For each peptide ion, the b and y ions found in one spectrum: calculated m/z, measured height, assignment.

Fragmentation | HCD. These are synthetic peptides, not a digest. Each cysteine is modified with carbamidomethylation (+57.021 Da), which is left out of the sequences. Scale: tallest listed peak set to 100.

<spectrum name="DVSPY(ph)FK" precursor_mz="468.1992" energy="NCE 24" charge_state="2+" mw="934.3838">
<mz_values>147.113 215.103 294.181 302.135 317.635 361.151 410.686 537.211 634.264 721.296</mz_values>
<intensity_values>2 39 2 10 7 29 1 5 50 100</intensity_values>
<label>"y1+" "b2+" "y2+" "b3+" "y4++" "y5++" "y6++" "y3+" "y4+" "y5+"</label>
</spectrum>

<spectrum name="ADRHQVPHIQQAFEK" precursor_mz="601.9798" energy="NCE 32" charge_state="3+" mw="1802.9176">
<mz_values>147.113 187.071 276.155 304.649 343.172 354.183 402.709 423.224 471.239 480.231 494.261 500.764 527.781 549.291 591.810 608.290 622.320 655.839 691.358 707.358 750.378 764.892 829.413 863.462 941.470 1000.521 1054.554 1097.574</mz_values>
<intensity_values>74 11 16 37 5 26 11 11 63 16 5 21 16 53 32 26 11 58 74 100 21 32 26 37 16 16 11 21</intensity_values>
<label>"y1+" "b2+" "y2+" "b5++" "b3+" "b6++" "b7++" "y3+" "b8++" "b4+" "y4+" "y8++" "b9++" "y9++" "b10++" "b5+" "y5+" "b11++" "b12++" "b6+" "y6+" "b13++" "b14++" "y7+" "b8+" "y8+" "b9+" "y9+"</label>
</spectrum>

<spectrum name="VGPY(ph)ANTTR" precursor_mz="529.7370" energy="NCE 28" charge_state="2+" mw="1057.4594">
<mz_values>157.097 175.119 377.214 451.692 480.203 491.257 562.294 805.324 902.377 959.398</mz_values>
<intensity_values>2 1 2 100 55 3 4 5 7 4</intensity_values>
<label>"b2+" "y1+" "y3+" "y7++" "y8++" "y4+" "y5+" "y6+" "y7+" "y8+"</label>
</spectrum>

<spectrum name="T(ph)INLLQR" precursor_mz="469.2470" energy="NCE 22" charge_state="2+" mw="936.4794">
<mz_values>175.119 295.105 303.178 322.198 378.740 409.148 416.262 529.346 643.389 756.473</mz_values>
<intensity_values>7 7 14 5 24 2 27 28 100 23</intensity_values>
<label>"y1+" "b2+" "y2+" "y5++" "y6++" "b3+" "y3+" "y4+" "y5+" "y6+"</label>
</spectrum>

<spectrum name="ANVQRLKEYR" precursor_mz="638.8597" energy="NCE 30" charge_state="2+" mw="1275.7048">
<mz_values>175.119 186.087 285.156 338.182 467.225 496.785 546.320 569.315 595.320 708.404 810.494 939.537 1102.600</mz_values>
<intensity_values>24 12 4 100 5 2 2 3 5 7 11 60 9</intensity_values>
<label>"y1+" "b2+" "b3+" "y2+" "y3+" "y7++" "y8++" "b5+" "y4+" "y5+" "b7+" "b8+" "b9+"</label>
</spectrum>

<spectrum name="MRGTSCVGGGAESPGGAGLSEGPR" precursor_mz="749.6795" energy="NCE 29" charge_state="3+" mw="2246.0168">
<mz_values>173.089 175.119 272.172 288.149 329.193 425.189 446.218 453.700 458.236 482.210 499.257 517.729 533.250 542.773 545.268 582.250 607.294 625.766 658.352 674.293 693.281 715.373 731.314 786.410 792.349 795.343 843.432 849.371 900.453 906.392 963.414 988.433 997.506 1034.451 1084.538 1163.493 1213.581 1250.525 1284.618 1455.682</mz_values>
<intensity_values>1 2 3 3 15 2 2 3 5 11 86 5 3 20 20 6 1 5 7 1 9 36 1 13 18 1 19 11 38 9 17 1 100 18 28 23 9 31 1 2</intensity_values>
<label>"b3++" "y1+" "y2+" "b2+" "y3+" "b8++" "b4+" "b9++" "y4+" "b10++" "y11++" "b11++" "b5+" "y12++" "y5+" "b12++" "y13++" "b13++" "y6+" "b14++" "b6+" "y7+" "b16++" "y8+" "b7+" "b18++" "y9+" "b8+" "y10+" "b9+" "b10+" "b22++" "y11+" "b11+" "y12+" "b12+" "y13+" "b13+" "y14+" "y17+"</label>
</spectrum>

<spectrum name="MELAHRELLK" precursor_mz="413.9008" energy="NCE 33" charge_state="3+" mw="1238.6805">
<mz_values>147.113 260.197 261.090 329.716 373.281 374.174 398.245 433.764 434.211 490.306 502.324 547.295 554.827 658.425 795.484 866.521 979.605</mz_values>
<intensity_values>100 38 38 2 9 5 37 50 7 52 5 3 59 22 38 51 3</intensity_values>
<label>"y1+" "y2+" "b2+" "y5++" "y3+" "b3+" "y6++" "y7++" "b7++" "y8++" "y4+" "b9++" "y9++" "y5+" "y6+" "y7+" "y8+"</label>
</spectrum>

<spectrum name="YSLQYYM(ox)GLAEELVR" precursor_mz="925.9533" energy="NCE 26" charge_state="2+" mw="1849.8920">
<mz_values>175.119 251.103 274.187 364.187 387.271 492.245 516.314 598.803 645.357 655.309 680.334 716.394 744.364 800.906 818.372 829.478 844.422 886.499 965.407 1022.429 1033.535 1135.513 1196.598 1206.550 1359.661 1487.720</mz_values>
<intensity_values>19 18 11 7 15 47 21 5 24 24 6 54 25 27 8 14 3 82 8 3 59 6 100 4 84 14</intensity_values>
<label>"y1+" "b2+" "y2+" "b3+" "y3+" "b4+" "y4+" "y10++" "y5+" "b5+" "y11++" "y6+" "y12++" "y13++" "b6+" "y7+" "y14++" "y8+" "b7+" "b8+" "y9+" "b9+" "y10+" "b10+" "y11+" "y12+"</label>
</spectrum>

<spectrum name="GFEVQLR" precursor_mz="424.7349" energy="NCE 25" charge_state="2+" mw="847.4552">
<mz_values>175.119 205.097 288.203 334.140 396.224 416.262 433.208 515.330 644.373</mz_values>
<intensity_values>8 32 9 9 3 23 1 46 100</intensity_values>
<label>"y1+" "b2+" "y2+" "b3+" "y6++" "y3+" "b4+" "y4+" "y5+"</label>
</spectrum>